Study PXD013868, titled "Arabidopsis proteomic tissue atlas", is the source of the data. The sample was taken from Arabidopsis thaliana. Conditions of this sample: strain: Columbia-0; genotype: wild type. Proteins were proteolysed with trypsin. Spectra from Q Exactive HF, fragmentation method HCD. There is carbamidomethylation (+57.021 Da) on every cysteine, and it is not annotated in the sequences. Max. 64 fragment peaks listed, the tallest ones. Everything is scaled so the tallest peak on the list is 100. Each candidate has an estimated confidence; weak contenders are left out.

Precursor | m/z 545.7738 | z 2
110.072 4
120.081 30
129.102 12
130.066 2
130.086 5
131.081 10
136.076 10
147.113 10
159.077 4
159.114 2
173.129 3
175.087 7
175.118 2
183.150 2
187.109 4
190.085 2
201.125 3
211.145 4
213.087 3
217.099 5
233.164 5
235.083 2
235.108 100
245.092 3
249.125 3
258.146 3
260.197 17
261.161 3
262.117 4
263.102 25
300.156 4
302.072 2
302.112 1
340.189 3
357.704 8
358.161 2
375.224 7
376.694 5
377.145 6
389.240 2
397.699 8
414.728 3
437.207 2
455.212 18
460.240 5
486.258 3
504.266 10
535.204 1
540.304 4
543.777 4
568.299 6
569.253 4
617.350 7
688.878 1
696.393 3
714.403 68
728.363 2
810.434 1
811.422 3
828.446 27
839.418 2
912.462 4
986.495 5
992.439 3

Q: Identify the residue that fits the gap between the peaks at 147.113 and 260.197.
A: Measured gap 113.084 versus residue mass 113.084: a match to leucine or isoleucine (L/I).

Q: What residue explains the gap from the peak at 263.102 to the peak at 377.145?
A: The gap is 114.043, which matches asparagine (N), residue mass 114.043.

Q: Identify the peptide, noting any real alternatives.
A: DFNPLEDLK (confident)

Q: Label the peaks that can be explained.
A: 235.108 (a(2)) | 714.403 (y(6)) | 120.081 (immonium F) | 828.446 (y(7)) | 263.102 (b(2)) | 455.212 (int. PLED) | 260.197 (y(2)) | 129.102 (y(1)-H2O) | 504.266 (y(4)) | 147.113 (y(1)) | 357.704 (y(6)(2+)) | 375.224 (y(3)) | 617.350 (y(5)) | 568.299 (int. PLEDL) | 377.145 (b(3)) | 130.086 (y(1)-NH3) | 262.117 (int. FN) | 211.145 (int. PL) | 811.422 (y(7)-NH3) | 414.728 (y(7)(2+)) | 486.258 (y(4)-H2O) | 340.189 (int. PLE) | 245.092 (b(2)-H2O) | 696.393 (y(6)-H2O) | 358.161 (int. LED) | 183.150 (int. PL-CO) | 810.434 (y(7)-H2O)

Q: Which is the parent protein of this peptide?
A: Bifunctional 3-dehydroquinate dehydratase/shikimate dehydrogenase, chloroplastic (EMB3004, Q9SQT8), residues 132 to 140 (other genes whose proteins hold it: 2).